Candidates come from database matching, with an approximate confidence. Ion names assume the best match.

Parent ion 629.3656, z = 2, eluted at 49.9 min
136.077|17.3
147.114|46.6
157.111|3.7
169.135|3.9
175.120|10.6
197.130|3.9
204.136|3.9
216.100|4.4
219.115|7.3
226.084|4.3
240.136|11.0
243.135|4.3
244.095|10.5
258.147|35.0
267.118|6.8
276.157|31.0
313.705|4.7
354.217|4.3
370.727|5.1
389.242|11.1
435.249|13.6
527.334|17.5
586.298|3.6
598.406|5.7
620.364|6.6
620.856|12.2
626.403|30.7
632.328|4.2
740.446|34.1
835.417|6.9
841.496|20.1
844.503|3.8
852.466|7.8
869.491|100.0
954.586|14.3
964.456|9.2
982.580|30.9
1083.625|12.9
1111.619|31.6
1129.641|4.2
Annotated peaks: y1 147.114 | y2 276.157 | y3 389.242 | y5 632.328 | b5 527.334 | b6 626.403 | b6++ 313.705 | b7 740.446 | b7++ 370.727 | b8 869.491 | b8++ 435.249 | b9 982.580 | b10 1111.619 | y2-H2O 258.147 | b8-NH3 852.466 | a6 598.406 | a8 841.496 | a9 954.586 | a10 1083.625 | parent-H2O++ 620.364 | parent-NH3++ 620.856 | internal NE-CO 216.100 | internal NE-H2O 226.084 | internal EI 243.135 | internal NE 244.095
Suggested sequence: RLVSAVNEIEK
Reliability: firm
Molecular formula: C54H96N16O18
Calculated monoisotopic mass: 1256.7089 Da
Mass error: +6.2 ppm
Explained intensity: 83%

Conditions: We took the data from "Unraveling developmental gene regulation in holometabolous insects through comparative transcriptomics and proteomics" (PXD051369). Species of origin: Bombyx mori. Sample details: material: whole animal; time: egg, freshly laid (white); stage: egg. Digestion was done with trypsin. For these measurements the instrument was Orbitrap Exploris 480 and fragmentation was done by HCD.